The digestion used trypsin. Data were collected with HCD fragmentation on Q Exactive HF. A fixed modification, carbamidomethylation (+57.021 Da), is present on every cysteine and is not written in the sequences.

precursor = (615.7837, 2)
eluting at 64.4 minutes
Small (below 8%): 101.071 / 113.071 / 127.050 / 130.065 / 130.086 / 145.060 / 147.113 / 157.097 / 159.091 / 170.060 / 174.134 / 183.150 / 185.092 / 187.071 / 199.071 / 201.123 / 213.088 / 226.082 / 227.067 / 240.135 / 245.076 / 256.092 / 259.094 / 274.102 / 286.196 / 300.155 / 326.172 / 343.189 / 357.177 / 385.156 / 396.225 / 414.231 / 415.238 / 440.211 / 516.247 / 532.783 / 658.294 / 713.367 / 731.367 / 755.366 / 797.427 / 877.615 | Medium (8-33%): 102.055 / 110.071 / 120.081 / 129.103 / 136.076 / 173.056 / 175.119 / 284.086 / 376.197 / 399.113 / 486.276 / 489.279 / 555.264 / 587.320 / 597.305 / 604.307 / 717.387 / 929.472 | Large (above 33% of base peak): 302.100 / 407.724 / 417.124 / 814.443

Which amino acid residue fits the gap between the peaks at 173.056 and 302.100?
The separation is 129.044, consistent with glutamate (E) at residue mass 129.043.

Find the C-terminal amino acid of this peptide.
Arginine [R].

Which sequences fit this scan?
1) N(deam)GEDPLDLSNR (0.99)

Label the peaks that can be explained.
y1+ +R (175.119); y3+ +SN (376.197); y4+ +L (489.279); y5+ +D (604.307); y6+ +L (717.387); y7+ +P (814.443); y7++ (407.724); y8+ +D (929.472); b2+ +N(deam)G (173.056); b3+ +E (302.100); b4+ +D (417.124); y7-NH3+ (797.427); b3-H2O+ (284.086); b4-H2O+ (399.113); a2+ (145.060); a3+ (274.102); DP-CO internal (185.092); GE internal (187.071); LS internal (201.123); DP internal (213.088); ED-H2O internal (227.067); ED internal (245.076); DPL internal (326.172); imm E (102.055)